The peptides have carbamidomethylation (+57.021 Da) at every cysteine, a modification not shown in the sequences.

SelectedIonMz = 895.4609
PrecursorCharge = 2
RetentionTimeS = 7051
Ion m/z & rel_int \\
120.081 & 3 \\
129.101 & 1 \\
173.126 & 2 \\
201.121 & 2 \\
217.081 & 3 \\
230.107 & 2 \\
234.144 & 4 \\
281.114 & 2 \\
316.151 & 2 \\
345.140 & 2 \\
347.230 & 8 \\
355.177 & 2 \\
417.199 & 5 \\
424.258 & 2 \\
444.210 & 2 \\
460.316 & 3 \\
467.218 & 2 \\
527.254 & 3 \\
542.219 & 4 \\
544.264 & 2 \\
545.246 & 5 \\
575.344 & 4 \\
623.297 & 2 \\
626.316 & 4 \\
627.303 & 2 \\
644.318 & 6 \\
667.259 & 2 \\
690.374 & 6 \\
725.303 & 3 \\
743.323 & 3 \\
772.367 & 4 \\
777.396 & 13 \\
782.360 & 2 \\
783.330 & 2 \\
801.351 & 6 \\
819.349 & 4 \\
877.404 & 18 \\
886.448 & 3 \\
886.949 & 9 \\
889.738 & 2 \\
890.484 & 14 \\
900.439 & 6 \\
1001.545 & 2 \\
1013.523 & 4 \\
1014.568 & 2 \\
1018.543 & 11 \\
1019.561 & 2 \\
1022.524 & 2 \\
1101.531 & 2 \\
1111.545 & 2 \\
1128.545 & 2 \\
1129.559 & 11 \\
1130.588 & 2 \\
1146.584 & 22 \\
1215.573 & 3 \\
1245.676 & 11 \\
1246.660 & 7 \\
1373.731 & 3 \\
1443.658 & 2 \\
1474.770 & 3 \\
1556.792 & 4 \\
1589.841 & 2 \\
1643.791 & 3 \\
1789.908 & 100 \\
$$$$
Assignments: y2 at 234.144, y3 at 347.230, y4 at 460.316, y5 at 575.344, y6 at 690.374, y7 at 777.396, y8 at 890.484, y9 at 1018.543, y10 at 1146.584, y11 at 1245.676, y12 at 1373.731, y13 at 1474.770, b2 at 201.121, b3 at 316.151, b4 at 417.199, b5 at 545.246, b6 at 644.318, b8 at 900.439, b9 at 1013.523, b11 at 1215.573, b14 at 1556.792, b15 at 1643.791, y1-H2O at 129.101, y10-NH3 at 1129.559, b5-H2O at 527.254, b6-H2O at 626.316, b6-NH3 at 627.303, a2 at 173.126, p-H2O²⁺ at 886.448, p-NH3²⁺ at 886.949, p at 1789.908, internal DT at 217.081, internal DTQ at 345.140, internal DTQV at 444.210
Peptide: SLDTQVQQLSDDILSK
How sure: 99%
Alternative assignments: n/a
PTMs: none | Chemical formula: C75H128N20O30 | Theoretical neutral mass: 1788.9105 Da | Backbone bonds with an ion: 14 of 15 | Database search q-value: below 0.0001 | Measured neutral mass: 1788.907 Da | Residues whose order the peaks leave open: S1-L2

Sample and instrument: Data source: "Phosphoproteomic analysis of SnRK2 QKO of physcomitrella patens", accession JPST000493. Sample conditions: organism: Physcomitrella patens. The protease here was trypsin. Instrument = TripleTOF 5600.